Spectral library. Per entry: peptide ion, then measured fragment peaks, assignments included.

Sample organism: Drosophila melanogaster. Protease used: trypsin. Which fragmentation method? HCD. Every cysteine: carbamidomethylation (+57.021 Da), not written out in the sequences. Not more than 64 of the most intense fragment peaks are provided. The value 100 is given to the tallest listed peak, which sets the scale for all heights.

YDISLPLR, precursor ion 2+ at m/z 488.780
> 112.088(4) = imm. R-NH3
> 116.071(4)
> 119.050(4)
> 120.082(24)
> 129.103(6)
> 136.076(81) = imm. Y
> 142.098(9)
> 147.113(4)
> 157.109(4) = y1-H2O
> 158.093(10) = y1-NH3
> 159.092(4)
> 171.113(4)
> 175.120(100) = y1
> 187.109(14)
> 187.145(5)
> 199.181(5)
> 200.140(4)
> 201.125(7) = internal IS
> 207.114(7)
> 209.415(25)
> 209.428(13)
> 211.145(4) = internal LP
> 215.104(29)
> 217.135(15)
> 233.093(20)
> 233.166(4)
> 235.108(6)
> 245.130(4)
> 251.104(28) = a2
> 257.162(48)
> 263.104(12)
> 270.046(17)
> 271.177(4) = y2-NH3
> 274.189(8)
> 279.099(37) = b2
> 296.062(10)
> 297.033(5)
> 303.402(10)
> 314.171(8)
> 332.047(6)
> 368.231(17) = y3-NH3
> 370.062(4)
> 373.257(75)
> 374.213(4)
> 385.258(35) = y3
> 414.053(4)
> 416.263(4)
> 461.206(4) = b4-H2O
> 470.275(4)
> 471.258(29)
> 498.342(21) = y4
> 503.296(18)
> 545.307(11)
> 585.375(91) = y5
> 613.370(13)
> 614.373(26)
> 650.365(16)
> 692.377(7)
> 698.460(65) = y6
> 713.441(5)
> 747.419(24)
> 750.381(4)
> 813.486(42) = y7
> 862.484(4)
Confidence: 0.99

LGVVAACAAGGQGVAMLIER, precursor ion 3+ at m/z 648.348
> 101.072(3) = imm. Q
> 104.054(4) = imm. M
> 115.051(4) = internal GG
> 120.082(10)
> 127.087(5)
> 129.067(3) = internal AG
> 129.103(16) = internal GV-CO
> 133.044(5) = imm. C(cam)
> 136.076(4)
> 147.113(3)
> 148.113(5)
> 157.098(3) = internal GV
> 171.114(9) = b2
> 171.149(4)
> 175.091(5) = internal AM-CO
> 175.120(23) = y1
> 186.088(9) = internal GQ
> 201.124(8)
> 203.086(4) = internal AM
> 209.880(41)
> 212.104(3)
> 215.140(4)
> 221.129(4)
> 225.161(7)
> 228.135(4) = internal GVA
> 232.076(5) = internal AC
> 243.110(6) = internal GGQ
> 270.182(19) = b3
> 282.182(5)
> 286.140(10)
> 303.113(10) = internal AAC
> 303.392(9)
> 304.163(12) = y2
> 316.170(4) = internal AML
> 327.204(5) = internal GVVA
> 341.220(7) = internal VVAA
> 341.256(8) = a4
> 354.178(4)
> 369.251(3) = b4
> 385.210(4)
> 395.267(3)
> 398.241(5)
> 412.257(6)
> 417.248(21) = y3
> 440.288(7) = b5
> 466.302(3)
> 511.325(6) = b6
> 530.332(33) = y4
> 556.781(3)
> 661.374(34) = y5
> 671.359(5) = b7
> 683.286(5)
> 732.411(100) = y6
> 742.397(9) = b8
> 813.432(6) = b9
> 831.480(13) = y7
> 888.502(41) = y8
> 1016.561(4) = y9
> 1056.552(3) = y10-NH3
> 1082.577(6)
> 1112.557(13) = b13
> 1130.608(16) = y11
> 1146.574(8)
> 1201.642(8) = y12
Confidence: 0.99

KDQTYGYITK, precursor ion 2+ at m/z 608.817
> 101.072(7) = imm. Q
> 101.108(9) = a1
> 120.082(100)
> 129.103(97) = y1-H2O
> 130.087(24) = y1-NH3
> 136.076(28) = imm. Y
> 147.077(21)
> 147.113(37) = y1
> 157.134(8)
> 171.113(7)
> 175.119(8)
> 185.130(14)
> 185.166(14)
> 187.072(23)
> 204.099(24)
> 212.104(11)
> 213.160(8)
> 226.120(11) = b2-H2O
> 227.104(7) = b2-NH3
> 230.151(12) = y2-H2O
> 233.166(10)
> 240.099(16)
> 244.094(8)
> 244.130(9) = b2
> 248.161(59) = y2
> 258.110(59)
> 261.161(14)
> 262.119(35)
> 263.103(8)
> 268.167(7)
> 303.389(11)
> 303.411(8)
> 327.131(7)
> 330.143(11)
> 334.141(19)
> 348.152(9)
> 351.168(16)
> 355.126(8)
> 357.214(7)
> 359.172(20)
> 361.246(13) = y3
> 375.205(8)
> 377.183(22)
> 379.197(25)
> 380.199(43)
> 387.168(14)
> 400.268(8)
> 405.177(10)
> 474.200(11)
> 502.194(17)
> 581.333(15) = y5
> 600.305(8) = parent-NH3^2
> 693.323(9) = b6
> 728.291(7)
> 733.339(8)
> 744.395(18) = y6
> 804.376(9)
> 845.445(18) = y7
> 856.388(22) = b7
> 933.421(7)
> 956.477(11) = y8-NH3
> 969.472(19) = b8
> 973.501(13) = y8
> 1088.528(38) = y9
Confidence: 0.99

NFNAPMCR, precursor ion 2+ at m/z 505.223
> 110.072(12)
> 120.082(48) = imm. F
> 129.103(16)
> 130.051(4)
> 130.066(11)
> 130.087(4)
> 136.076(11)
> 140.108(8)
> 147.077(4)
> 147.113(6)
> 158.093(4) = y1-NH3
> 171.150(3)
> 172.076(3)
> 175.087(11)
> 175.120(15) = y1
> 186.088(3) = internal NA
> 187.108(6)
> 199.181(12)
> 210.769(17)
> 215.104(3)
> 217.098(20)
> 234.125(73) = a2
> 234.144(6)
> 244.109(3) = b2-H2O
> 245.093(15) = b2-NH3
> 262.120(35) = b2
> 272.104(3)
> 282.126(3) = y4^2
> 297.672(4)
> 303.398(6)
> 318.124(7) = y2-NH3
> 331.162(3)
> 335.151(4) = y2
> 342.109(5)
> 348.189(4)
> 359.136(9) = b3-NH3
> 376.163(12) = b3
> 447.201(4) = b4
> 449.237(4)
> 466.192(11) = y3
> 488.250(5)
> 492.770(8)
> 503.212(2)
> 523.265(6)
> 546.219(14) = y4-NH3
> 563.245(82) = y4
> 604.322(2)
> 605.329(19)
> 617.257(3) = y5-NH3
> 622.334(11)
> 634.283(42) = y5
> 693.370(3)
> 704.396(3)
> 731.299(15) = y6-NH3
> 748.326(100) = y6
> 751.340(3)
> 808.399(16)
> 819.426(6)
> 887.479(6)
> 888.355(3)
> 889.469(2)
> 905.380(30)
> 907.467(5)
> 984.535(9)
Confidence: 0.99

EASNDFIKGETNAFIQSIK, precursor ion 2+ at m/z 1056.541
> 118.811(9)
> 120.082(21) = imm. F
> 129.103(33) = y1-H2O
> 130.087(8) = y1-NH3
> 147.114(20) = y1
> 160.225(7)
> 175.120(11)
> 201.088(9) = b2
> 260.198(11) = y2
> 303.385(28)
> 303.406(100)
> 311.172(9)
> 317.110(11) = internal SND
> 347.230(18) = y3
> 384.153(9) = b4-H2O
> 475.287(9) = y4
> 517.187(8) = b5
> 538.502(9)
> 575.330(8)
> 588.376(19) = y5
> 646.250(11) = b6-H2O
> 664.263(12) = b6
> 673.712(42)
> 731.337(12)
> 735.442(11) = y6
> 806.485(10) = y7
> 1048.026(19) = parent-NH3^2
> 1207.640(62) = y11
> 1219.231(9)
> 1233.949(10)
> 1324.628(10)
> 1335.735(43) = y12
> 1622.513(9)
Confidence: 0.99